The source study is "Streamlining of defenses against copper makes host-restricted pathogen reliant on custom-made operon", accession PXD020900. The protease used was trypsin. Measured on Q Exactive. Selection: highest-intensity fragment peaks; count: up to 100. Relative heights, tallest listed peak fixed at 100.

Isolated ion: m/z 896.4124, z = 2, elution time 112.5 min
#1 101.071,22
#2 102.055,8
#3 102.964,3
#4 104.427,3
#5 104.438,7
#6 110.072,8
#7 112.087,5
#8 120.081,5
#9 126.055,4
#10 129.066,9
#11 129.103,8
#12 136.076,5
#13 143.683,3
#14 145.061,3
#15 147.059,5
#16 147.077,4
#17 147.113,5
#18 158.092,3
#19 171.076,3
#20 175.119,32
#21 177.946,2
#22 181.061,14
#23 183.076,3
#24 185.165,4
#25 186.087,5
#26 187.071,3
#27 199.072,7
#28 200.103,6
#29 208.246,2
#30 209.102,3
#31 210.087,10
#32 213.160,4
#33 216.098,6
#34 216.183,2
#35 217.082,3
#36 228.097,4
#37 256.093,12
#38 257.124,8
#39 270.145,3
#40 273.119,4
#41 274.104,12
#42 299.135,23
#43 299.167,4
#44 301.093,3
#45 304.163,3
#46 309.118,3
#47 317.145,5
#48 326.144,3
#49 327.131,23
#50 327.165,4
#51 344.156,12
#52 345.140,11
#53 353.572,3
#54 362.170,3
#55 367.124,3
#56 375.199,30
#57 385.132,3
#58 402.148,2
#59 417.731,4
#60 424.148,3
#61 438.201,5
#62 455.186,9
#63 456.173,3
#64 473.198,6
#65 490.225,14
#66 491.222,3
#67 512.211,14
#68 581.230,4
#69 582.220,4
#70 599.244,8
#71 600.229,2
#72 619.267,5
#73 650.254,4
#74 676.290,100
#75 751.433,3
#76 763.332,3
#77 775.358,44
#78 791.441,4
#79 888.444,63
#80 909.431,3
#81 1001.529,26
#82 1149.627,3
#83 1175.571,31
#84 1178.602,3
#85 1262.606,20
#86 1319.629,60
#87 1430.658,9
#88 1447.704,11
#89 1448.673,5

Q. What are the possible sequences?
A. ESGAQGSC[Propionamide]ILVGEDAER
Probability correct: 90%

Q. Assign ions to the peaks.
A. Q immonium (101.071), a1 (102.055), R-NH3 immonium (112.087), int. GA (129.066), int. SG (145.061), y1-NH3 (158.092), y1 (175.119), int. LV-CO (185.165), int. QG (186.087), int. GE (187.071), b2-H2O (199.072), int. AQ (200.103), int. LV (213.160), int. SGA (216.098), b2 (217.082), b3-H2O (256.093), int. GAQ (257.124), int. QGS (273.119), b3 (274.104), y2 (304.163), a4 (317.145), b4-H2O (327.131), int. SGAQ (344.156), b4 (345.140), y3 (375.199), b5-H2O (455.186), b5-NH3 (456.173), b5 (473.198), y4 (490.225), b6-H2O (512.211), b7-H2O (599.244), b7-NH3 (600.229), y5 (619.267), y6 (676.290), y7 (775.358), y8 (888.444), y9 (1001.529), y10 (1175.571), y11 (1262.606), y12 (1319.629), y13-NH3 (1430.658)

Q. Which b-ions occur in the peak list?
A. b2, b3, b4 and b5.

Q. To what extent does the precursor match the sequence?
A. Since the calculated m/z is 896.4125, the error works out to -0.1 ppm.